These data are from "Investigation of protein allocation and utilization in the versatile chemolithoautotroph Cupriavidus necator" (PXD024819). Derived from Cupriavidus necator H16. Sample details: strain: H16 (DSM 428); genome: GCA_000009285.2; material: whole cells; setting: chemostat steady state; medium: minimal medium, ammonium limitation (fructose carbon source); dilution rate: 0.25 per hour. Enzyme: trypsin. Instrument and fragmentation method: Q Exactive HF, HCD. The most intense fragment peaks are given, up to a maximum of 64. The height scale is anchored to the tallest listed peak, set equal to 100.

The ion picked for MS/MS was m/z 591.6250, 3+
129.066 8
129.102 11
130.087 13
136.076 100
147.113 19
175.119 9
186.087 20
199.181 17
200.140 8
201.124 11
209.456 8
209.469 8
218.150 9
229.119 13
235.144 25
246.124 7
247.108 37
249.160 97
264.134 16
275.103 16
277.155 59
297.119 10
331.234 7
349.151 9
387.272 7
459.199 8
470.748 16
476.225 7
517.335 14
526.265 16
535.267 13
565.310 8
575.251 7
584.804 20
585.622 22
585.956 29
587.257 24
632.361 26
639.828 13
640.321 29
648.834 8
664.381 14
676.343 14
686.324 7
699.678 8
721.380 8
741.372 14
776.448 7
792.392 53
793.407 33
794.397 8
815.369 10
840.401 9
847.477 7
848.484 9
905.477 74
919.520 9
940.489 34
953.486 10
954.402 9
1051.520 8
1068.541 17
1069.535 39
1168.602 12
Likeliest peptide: QYGQQVEFEVRFDK (high, 99%)
Formula: C80H117N21O25
Monoisotopic mass: 1771.8529 Da
Error: +0.1 ppm
Bond coverage: 9 of 13
Species: Cupriavidus necator
Neutral mass: 1771.853 Da
Peak labels: imm Y at 136.076, y8+ at 1069.535, y7+ at 940.489, y10-NH3++ at 640.321, precursor-NH3+++ at 585.956, b5-H2O+ at 587.257, precursor-H2O+++ at 585.622, int(GQ) at 186.087, y9++ at 584.804, y1+ at 147.113, b2-NH3+ at 275.103, a2+ at 264.134, y8-H2O++ at 526.265, y7++ at 470.748, y12++ at 741.372, y5+ at 664.381, int(VE) at 229.119, y10-H2O++ at 639.828, y1-NH3+ at 130.087, y8++ at 535.267, y9+ at 1168.602, int(VE-CO) at 201.124, y1-H2O+ at 129.102, b7-H2O+ at 815.369, b3+ at 349.151, y10++ at 648.834, y4+ at 565.310, y8-H2O+ at 1051.520, b4-H2O+ at 459.199, b6-H2O+ at 686.324